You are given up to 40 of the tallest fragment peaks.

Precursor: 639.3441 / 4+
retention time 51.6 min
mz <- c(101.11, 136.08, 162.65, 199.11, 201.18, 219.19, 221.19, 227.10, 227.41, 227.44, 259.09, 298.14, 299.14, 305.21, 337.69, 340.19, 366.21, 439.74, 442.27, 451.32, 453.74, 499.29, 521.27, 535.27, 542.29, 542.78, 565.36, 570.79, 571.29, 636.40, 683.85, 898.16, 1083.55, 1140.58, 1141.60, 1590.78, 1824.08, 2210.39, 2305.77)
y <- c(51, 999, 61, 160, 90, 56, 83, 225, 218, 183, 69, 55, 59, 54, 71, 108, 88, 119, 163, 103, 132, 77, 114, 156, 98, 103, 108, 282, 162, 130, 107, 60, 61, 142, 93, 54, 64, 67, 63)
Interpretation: (itraq8)-H(cam)PYFYAPELLYYANK(itraq8)
Match probability: 70%
Also possible: anything else, probability 30%
Assignments:
m/z 136.08: imm Y
m/z 199.11: int. PE-CO
m/z 227.10: int. PE
m/z 298.14: int. APE
m/z 340.19: int. PEL
m/z 451.32: y1+
m/z 453.74: b4++
m/z 499.29: b1+
m/z 535.27: b5++
m/z 565.36: y2+
m/z 570.79: b6++
m/z 636.40: y3+
m/z 683.85: b8++
m/z 1140.58: b6+

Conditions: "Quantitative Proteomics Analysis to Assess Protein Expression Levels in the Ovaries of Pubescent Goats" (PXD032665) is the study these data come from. Sample organism: Capra hircus. For digestion, trypsin was used. MS instrument: Q Exactive HF.